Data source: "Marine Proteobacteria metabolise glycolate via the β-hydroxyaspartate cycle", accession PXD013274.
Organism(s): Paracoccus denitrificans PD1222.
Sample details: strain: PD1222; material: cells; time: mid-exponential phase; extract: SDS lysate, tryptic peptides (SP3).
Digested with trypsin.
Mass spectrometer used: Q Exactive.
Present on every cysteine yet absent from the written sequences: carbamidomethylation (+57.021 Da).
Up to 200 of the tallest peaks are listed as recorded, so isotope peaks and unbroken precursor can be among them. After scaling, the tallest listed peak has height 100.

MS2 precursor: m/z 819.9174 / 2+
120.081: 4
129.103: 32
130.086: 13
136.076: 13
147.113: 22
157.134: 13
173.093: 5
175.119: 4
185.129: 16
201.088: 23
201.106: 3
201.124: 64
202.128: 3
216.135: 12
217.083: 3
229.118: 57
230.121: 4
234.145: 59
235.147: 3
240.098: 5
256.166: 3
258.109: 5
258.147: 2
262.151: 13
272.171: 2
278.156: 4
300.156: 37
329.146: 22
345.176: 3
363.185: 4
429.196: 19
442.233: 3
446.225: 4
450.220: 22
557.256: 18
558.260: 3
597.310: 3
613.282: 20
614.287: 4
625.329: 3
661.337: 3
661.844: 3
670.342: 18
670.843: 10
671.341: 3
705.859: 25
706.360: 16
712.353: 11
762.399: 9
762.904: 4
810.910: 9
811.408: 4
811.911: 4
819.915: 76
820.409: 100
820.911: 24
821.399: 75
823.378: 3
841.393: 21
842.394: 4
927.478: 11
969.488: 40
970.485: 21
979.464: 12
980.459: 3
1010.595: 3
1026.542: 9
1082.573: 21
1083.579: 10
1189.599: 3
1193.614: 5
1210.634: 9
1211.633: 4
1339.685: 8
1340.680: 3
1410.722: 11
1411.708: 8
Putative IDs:
1. DIAEQIKEVYSESK (99%)
Mods: none
Elemental formula: C71H115N17O27
Calculated monoisotopic mass: 1637.8148 Da
Error: +3.3 ppm
From protein: GapR-like DNA-binding domain-containing protein (Pden_1740, A1B2U3)
Organism: Paracoccus denitrificans
Residues whose order the peaks leave open: none
Labelled peaks:
mz,ion
129.103,y1-H2O
130.086,y1-NH3
136.076,imm Y
147.113,y1
157.134,int IA-CO
173.093,int AE-CO
185.129,int IA
201.088,int AE
201.124,a2
202.128,a2 M+1
216.135,y2-H2O
217.083,int SE
229.118,b2
230.121,b2 M+1
234.145,y2
235.147,y2 M+1
240.098,int EQ-H2O
258.109,int EQ
258.147,int KE
300.156,b3
329.146,int AEQ
345.176,y3-H2O
363.185,y3
429.196,b4
442.233,int IAEQ
450.220,y4
557.256,b5
558.260,b5 M+1
597.310,y10-NH3++
613.282,y5
614.287,y5 M+1
661.337,y11-H2O++
661.844,y11-H2O++ M+1
670.342,b6
671.341,b6 M+1
705.859,y12++
706.360,y12++ M+1
712.353,y6
762.399,y13++
762.904,y13++ M+1
810.910,prec-H2O++
811.408,prec-H2O++ M+1
811.911,prec-H2O++ M+2
819.915,prec++
823.378,y7-H2O
841.393,y7
842.394,y7 M+1
927.478,b8
969.488,y8
970.485,y8 M+1
1026.542,b9
1082.573,y9
1083.579,y9 M+1
1189.599,b10
1193.614,y10-NH3
1210.634,y10
1211.633,y10 M+1
1339.685,y11
1340.680,y11 M+1
1410.722,y12